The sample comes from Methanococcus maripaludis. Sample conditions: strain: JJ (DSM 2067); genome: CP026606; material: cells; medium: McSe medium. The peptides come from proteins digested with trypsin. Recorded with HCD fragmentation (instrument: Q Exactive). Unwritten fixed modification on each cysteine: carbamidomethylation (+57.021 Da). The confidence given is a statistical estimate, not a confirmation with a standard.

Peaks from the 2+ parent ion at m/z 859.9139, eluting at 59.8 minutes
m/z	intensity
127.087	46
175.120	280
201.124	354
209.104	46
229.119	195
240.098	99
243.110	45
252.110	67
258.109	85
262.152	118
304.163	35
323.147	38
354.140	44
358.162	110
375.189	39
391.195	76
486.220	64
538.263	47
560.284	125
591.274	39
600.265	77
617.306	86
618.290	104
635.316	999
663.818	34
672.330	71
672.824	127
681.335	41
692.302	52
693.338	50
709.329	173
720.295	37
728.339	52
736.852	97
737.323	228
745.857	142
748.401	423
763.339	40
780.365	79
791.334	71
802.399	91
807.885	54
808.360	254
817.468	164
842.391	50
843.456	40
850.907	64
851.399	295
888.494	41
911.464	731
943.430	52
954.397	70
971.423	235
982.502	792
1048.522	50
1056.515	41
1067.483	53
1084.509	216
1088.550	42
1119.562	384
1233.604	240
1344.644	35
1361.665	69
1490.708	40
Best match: DIEQNHAYLPFSER [confident]
Modified residues: none; Molecular formula: C76H111N21O25; Matched intensity: 89%; Backbone bonds with an ion: 13 of 13; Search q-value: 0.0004; Stretches of unproven order: none
Matched peaks:
127.087	46	none
175.120	280	y1
201.124	354	a2
209.104	46	int HA
229.119	195	b2
240.098	99	int EQ-H2O
243.110	45	int QN
252.110	67	int NH
258.109	85	int EQ
262.152	118	none
304.163	35	y2
323.147	38	int NHA
354.140	44	none
358.162	110	b3
375.189	39	none
391.195	76	y3
486.220	64	b4
538.263	47	y4
560.284	125	y9++
591.274	39	none
600.265	77	b5
617.306	86	y10++
618.290	104	y5-NH3
635.316	999	y5
663.818	34	none
672.330	71	y11-H2O++
672.824	127	y11-NH3++
681.335	41	y11++
692.302	52	none
693.338	50	none
709.329	173	a6
720.295	37	b6-NH3
728.339	52	none
736.852	97	y12-H2O++
737.323	228	b6
745.857	142	y12++
748.401	423	y6
763.339	40	none
780.365	79	a7
791.334	71	b7-NH3
802.399	91	y13++
807.885	54	none
808.360	254	b7
817.468	164	none
842.391	50	none
843.456	40	none
850.907	64	prec-H2O++
851.399	295	prec-NH3++
888.494	41	none
911.464	731	y7
943.430	52	a8
954.397	70	b8-NH3
971.423	235	b8
982.502	792	y8
1048.522	50	none
1056.515	41	a9
1067.483	53	b9-NH3
1084.509	216	b9
1088.550	42	none
1119.562	384	y9
1233.604	240	y10
1344.644	35	y11-NH3
1361.665	69	y11
1490.708	40	y12